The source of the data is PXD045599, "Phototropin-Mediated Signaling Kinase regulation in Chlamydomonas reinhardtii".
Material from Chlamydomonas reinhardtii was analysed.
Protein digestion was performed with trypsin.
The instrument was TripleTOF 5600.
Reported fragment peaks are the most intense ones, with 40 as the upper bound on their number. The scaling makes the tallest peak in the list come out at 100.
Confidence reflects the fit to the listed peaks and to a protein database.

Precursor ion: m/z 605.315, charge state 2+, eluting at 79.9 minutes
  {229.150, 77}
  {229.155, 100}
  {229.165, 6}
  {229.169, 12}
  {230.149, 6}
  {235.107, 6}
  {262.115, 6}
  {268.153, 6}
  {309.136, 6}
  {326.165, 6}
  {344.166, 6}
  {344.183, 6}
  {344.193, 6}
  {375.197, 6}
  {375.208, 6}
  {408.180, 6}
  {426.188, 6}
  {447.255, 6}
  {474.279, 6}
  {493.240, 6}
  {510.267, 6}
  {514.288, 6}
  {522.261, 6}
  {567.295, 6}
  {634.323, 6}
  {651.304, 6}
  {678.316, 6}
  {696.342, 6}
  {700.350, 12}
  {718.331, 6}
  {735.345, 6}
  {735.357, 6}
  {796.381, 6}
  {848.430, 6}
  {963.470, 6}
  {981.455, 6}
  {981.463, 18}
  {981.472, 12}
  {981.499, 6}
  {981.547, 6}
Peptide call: ANGGPLGEGLDPL 85%
Mods: none | Chemical formula: C52H84N14O19 | Calculated monoisotopic mass: 1208.6037 Da | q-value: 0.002 | Cleavage: one end was not made by the enzyme | Order not shown by the fragments: A1-L6, G9-L10, P12-L13
What each peak is:
ion	m/z
y2	229.155
y3	344.183
b6-NH3	493.240
b6	510.267
y5	514.288
b7	567.295
b8-H2O	678.316
b8	696.342
y7	700.350
b9-H2O	735.345
b10-H2O	848.430
b11-H2O	963.470
b11	981.463